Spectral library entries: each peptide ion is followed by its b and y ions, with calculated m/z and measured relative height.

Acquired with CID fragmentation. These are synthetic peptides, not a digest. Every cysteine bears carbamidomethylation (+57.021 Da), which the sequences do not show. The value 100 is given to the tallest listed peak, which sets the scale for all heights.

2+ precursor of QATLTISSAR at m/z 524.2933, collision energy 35
- pic 200.103 intensité 1 "b2"
- pic 333.188 intensité 3 "y3"
- pic 414.235 intensité 1 "b4"
- pic 420.220 intensité 13 "y4"
- pic 515.282 intensité 100 "b5"
- pic 533.304 intensité 9 "y5"
- pic 634.352 intensité 11 "y6"
- pic 747.436 intensité 4 "y7"
- pic 848.484 intensité 4 "y8"

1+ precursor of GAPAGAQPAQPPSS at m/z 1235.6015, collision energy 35
- pic 387.187 intensité 6 "y4"
- pic 425.214 intensité 6 "b6"
- pic 515.246 intensité 1 "y5"
- pic 553.273 intensité 8 "b7"
- pic 650.326 intensité 3 "b8"
- pic 683.336 intensité 19 "y7"
- pic 721.363 intensité 16 "b9"
- pic 811.394 intensité 3 "y8"
- pic 849.421 intensité 100 "b10"
- pic 939.453 intensité 2 "y10"
- pic 946.474 intensité 6 "b11"
- pic 1010.490 intensité 1 "y11"
- pic 1107.543 intensité 24 "y12"
- pic 1130.559 intensité 12 "b13"

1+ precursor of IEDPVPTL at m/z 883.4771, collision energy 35
- pic 330.202 intensité 33 "y3"
- pic 358.161 intensité 6 "b3"
- pic 429.271 intensité 1 "y4"
- pic 455.214 intensité 4 "b4"
- pic 526.324 intensité 39 "y5"
- pic 554.282 intensité 100 "b5"
- pic 641.350 intensité 13 "y6"
- pic 651.335 intensité 3 "b6"
- pic 752.383 intensité 20 "b7"
- pic 770.393 intensité 1 "y7"

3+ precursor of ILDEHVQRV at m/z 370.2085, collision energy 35
- pic 227.175 intensité 15 "b2"
- pic 251.161 intensité 8 "y4++"
- pic 319.690 intensité 4 "y5++"
- pic 342.202 intensité 5 "b3"
- pic 354.190 intensité 1 "b6++"
- pic 384.212 intensité 11 "y6++"
- pic 402.246 intensité 3 "y3"
- pic 441.725 intensité 97 "y7++"
- pic 498.267 intensité 100 "y8++"
- pic 501.314 intensité 2 "y4"

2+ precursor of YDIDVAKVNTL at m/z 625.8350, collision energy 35
- pic 233.150 intensité 15 "y2"
- pic 279.098 intensité 20 "b2"
- pic 287.682 intensité 2 "y5++"
- pic 323.200 intensité 1 "y6++"
- pic 347.193 intensité 5 "y3"
- pic 372.734 intensité 3 "y7++"
- pic 392.182 intensité 11 "b3"
- pic 403.208 intensité 3 "b7++"
- pic 430.248 intensité 2 "y8++"
- pic 446.261 intensité 9 "y4"
- pic 452.742 intensité 2 "b8++"
- pic 486.790 intensité 19 "y9++"
- pic 507.209 intensité 28 "b4"
- pic 509.764 intensité 9 "b9++"
- pic 544.303 intensité 3 "y10++"
- pic 560.288 intensité 40 "b10++"
- pic 574.356 intensité 43 "y5"
- pic 606.277 intensité 72 "b5"
- pic 645.393 intensité 100 "y6"
- pic 677.314 intensité 40 "b6"
- pic 744.461 intensité 42 "y7"
- pic 805.409 intensité 16 "b7"
- pic 859.488 intensité 64 "y8"
- pic 904.477 intensité 22 "b8"
- pic 972.572 intensité 30 "y9"
- pic 1018.520 intensité 21 "b9"
- pic 1087.599 intensité 5 "y10"
- pic 1119.568 intensité 8 "b10"

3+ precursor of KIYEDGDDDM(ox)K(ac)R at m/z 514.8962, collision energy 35
- pic 173.116 intensité 3 "y2++"
- pic 175.119 intensité 38 "y1"
- pic 203.128 intensité 2 "b3++"
- pic 242.186 intensité 28 "b2"
- pic 246.634 intensité 20 "y3++"
- pic 267.650 intensité 2 "b4++"
- pic 304.147 intensité 67 "y4++"
- pic 325.163 intensité 6 "b5++"
- pic 345.224 intensité 79 "y2"
- pic 353.674 intensité 25 "b6++"
- pic 361.661 intensité 100 "y5++"
- pic 405.250 intensité 37 "b3"
- pic 411.187 intensité 26 "b7++"
- pic 419.174 intensité 33 "y6++"
- pic 447.685 intensité 20 "y7++"
- pic 468.701 intensité 31 "b8++"
- pic 492.260 intensité 79 "y3"
- pic 505.198 intensité 65 "y8++"
- pic 526.214 intensité 16 "b9++"
- pic 534.292 intensité 39 "b4"
- pic 569.719 intensité 7 "y9++"
- pic 599.732 intensité 9 "b10++"
- pic 607.287 intensité 48 "y4"
- pic 649.319 intensité 32 "b5"
- pic 651.251 intensité 36 "y10++"
- pic 684.785 intensité 33 "b11++"
- pic 706.341 intensité 18 "b6"
- pic 707.793 intensité 22 "y11++"
- pic 722.314 intensité 28 "y5"
- pic 821.368 intensité 30 "b7"
- pic 837.341 intensité 2 "y6"
- pic 894.362 intensité 1 "y7"
- pic 936.395 intensité 11 "b8"

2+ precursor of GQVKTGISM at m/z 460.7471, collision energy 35
- pic 150.058 intensité 17 "y1"
- pic 186.087 intensité 56 "b2"
- pic 237.090 intensité 58 "y2"
- pic 285.156 intensité 37 "b3"
- pic 286.164 intensité 4 "b6++"
- pic 350.174 intensité 2 "y3"
- pic 386.222 intensité 25 "b8++"
- pic 407.196 intensité 4 "y4"
- pic 413.251 intensité 10 "b4"
- pic 432.236 intensité 5 "y8++"
- pic 508.244 intensité 15 "y5"
- pic 514.298 intensité 5 "b5"
- pic 571.320 intensité 2 "b6"
- pic 636.339 intensité 87 "y6"
- pic 684.404 intensité 86 "b7"
- pic 735.407 intensité 100 "y7"
- pic 771.436 intensité 42 "b8"

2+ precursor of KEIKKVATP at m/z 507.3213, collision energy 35
- pic 217.118 intensité 4 "y2"
- pic 258.145 intensité 1 "b2"
- pic 288.155 intensité 1 "y3"
- pic 371.229 intensité 4 "b3"
- pic 443.274 intensité 10 "y8++"
- pic 449.790 intensité 100 "b8++"
- pic 499.324 intensité 7 "b4"
- pic 627.419 intensité 2 "b5"
- pic 643.414 intensité 2 "y6"
- pic 726.487 intensité 3 "b6"
- pic 756.498 intensité 6 "y7"
- pic 797.524 intensité 5 "b7"
- pic 885.540 intensité 9 "y8"
- pic 898.572 intensité 15 "b8"

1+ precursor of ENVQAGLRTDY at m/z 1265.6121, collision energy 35
- pic 724.362 intensité 1 "y6"
- pic 795.400 intensité 2 "y7"
- pic 868.464 intensité 6 "b8"
- pic 923.458 intensité 1 "y8"
- pic 969.511 intensité 3 "b9"
- pic 1022.527 intensité 4 "y9"
- pic 1084.538 intensité 100 "b10"
- pic 1136.569 intensité 22 "y10"